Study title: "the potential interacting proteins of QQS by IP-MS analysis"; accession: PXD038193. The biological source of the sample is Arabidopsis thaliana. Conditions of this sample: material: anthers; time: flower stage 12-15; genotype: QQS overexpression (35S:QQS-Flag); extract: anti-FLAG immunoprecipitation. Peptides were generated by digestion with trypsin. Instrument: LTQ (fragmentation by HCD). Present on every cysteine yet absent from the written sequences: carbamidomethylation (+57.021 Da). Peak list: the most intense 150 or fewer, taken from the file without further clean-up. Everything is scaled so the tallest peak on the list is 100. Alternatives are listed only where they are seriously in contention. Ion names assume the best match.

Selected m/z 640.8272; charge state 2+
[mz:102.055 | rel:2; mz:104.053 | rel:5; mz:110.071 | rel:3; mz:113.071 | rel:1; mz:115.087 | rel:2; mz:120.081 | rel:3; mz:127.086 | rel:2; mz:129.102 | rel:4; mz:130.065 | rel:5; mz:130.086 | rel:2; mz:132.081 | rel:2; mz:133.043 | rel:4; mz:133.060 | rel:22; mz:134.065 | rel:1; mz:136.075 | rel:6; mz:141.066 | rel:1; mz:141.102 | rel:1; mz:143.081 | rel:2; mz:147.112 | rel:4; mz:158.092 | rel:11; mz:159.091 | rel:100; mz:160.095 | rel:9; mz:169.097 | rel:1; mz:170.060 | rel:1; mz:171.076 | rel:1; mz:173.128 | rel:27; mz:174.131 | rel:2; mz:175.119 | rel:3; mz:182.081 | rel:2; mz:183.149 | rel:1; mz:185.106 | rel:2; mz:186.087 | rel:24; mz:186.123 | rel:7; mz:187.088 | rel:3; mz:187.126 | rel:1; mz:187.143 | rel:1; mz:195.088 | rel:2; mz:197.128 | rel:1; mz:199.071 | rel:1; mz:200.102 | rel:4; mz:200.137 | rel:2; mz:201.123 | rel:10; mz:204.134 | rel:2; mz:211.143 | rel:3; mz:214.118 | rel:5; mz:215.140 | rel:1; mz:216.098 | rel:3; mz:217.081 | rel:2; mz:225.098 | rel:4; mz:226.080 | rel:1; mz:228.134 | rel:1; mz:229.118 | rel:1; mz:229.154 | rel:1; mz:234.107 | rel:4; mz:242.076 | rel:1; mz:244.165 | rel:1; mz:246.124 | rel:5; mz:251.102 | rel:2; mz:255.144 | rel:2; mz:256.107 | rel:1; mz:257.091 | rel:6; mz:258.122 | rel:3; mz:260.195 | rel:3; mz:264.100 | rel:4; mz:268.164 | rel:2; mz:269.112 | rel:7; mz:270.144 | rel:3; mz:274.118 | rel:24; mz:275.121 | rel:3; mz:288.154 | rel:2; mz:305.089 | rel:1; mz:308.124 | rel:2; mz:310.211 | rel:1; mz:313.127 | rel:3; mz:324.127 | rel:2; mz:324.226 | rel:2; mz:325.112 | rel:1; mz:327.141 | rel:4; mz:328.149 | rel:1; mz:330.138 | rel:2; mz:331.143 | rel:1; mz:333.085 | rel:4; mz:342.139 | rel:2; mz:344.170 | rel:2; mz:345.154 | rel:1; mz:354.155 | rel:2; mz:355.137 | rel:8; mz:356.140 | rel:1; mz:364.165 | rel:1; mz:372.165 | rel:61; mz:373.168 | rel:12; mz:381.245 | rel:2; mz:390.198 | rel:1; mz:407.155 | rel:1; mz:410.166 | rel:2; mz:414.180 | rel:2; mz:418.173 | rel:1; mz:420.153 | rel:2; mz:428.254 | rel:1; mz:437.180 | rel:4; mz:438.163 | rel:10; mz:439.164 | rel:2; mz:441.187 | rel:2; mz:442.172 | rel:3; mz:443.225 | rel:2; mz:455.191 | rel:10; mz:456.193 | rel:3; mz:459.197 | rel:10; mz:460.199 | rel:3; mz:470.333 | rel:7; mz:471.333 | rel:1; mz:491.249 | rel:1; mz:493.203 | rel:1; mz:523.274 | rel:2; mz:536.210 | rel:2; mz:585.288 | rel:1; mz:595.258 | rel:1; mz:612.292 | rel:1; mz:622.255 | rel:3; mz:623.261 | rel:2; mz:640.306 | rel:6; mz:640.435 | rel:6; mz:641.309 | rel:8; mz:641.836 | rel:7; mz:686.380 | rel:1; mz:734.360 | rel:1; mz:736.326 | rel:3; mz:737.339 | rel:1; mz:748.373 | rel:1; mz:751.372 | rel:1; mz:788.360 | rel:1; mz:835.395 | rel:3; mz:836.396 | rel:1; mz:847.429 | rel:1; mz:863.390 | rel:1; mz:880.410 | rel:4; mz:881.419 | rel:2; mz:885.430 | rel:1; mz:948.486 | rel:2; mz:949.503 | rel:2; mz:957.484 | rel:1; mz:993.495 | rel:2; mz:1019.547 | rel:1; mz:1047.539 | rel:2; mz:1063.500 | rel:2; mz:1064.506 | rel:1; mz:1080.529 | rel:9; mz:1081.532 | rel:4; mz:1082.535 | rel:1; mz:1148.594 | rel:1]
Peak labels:
102.06  imm(E)
133.06  y1+
134.07  y1+ M+1
136.08  imm(Y)
173.13  a2+
174.13  a2+ M+1
201.12  b2+
216.10  y2-H2O+
217.08  y2-NH3+
234.11  y2+
270.14  b3-H2O+
288.15  b3+
686.38  b6+
751.37  y6+
863.39  y7-NH3+
880.41  y7+
881.42  y7+ M+1
993.50  y8+
1019.55  a9+
1047.54  b9+
1063.50  y9-NH3+
1064.51  y9-NH3+ M+1
1080.53  y9+
1081.53  y9+ M+1
1082.54  y9+ M+2
1148.59  b10+
Top candidate: SLSIERPTYTN (99%)
Modifications: none
Elemental formula: C55H89N15O20
Calculated mass: 1279.6408 Da
Precursor mass error: -0.8 ppm
Cleavages seen: 7 of 10
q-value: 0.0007
Protein: Tubulin alpha-2 chain (TUBA2, B9DGT7)
Position in protein: 216-226
Taxon: Arabidopsis thaliana
Specificity: one end was not made by the enzyme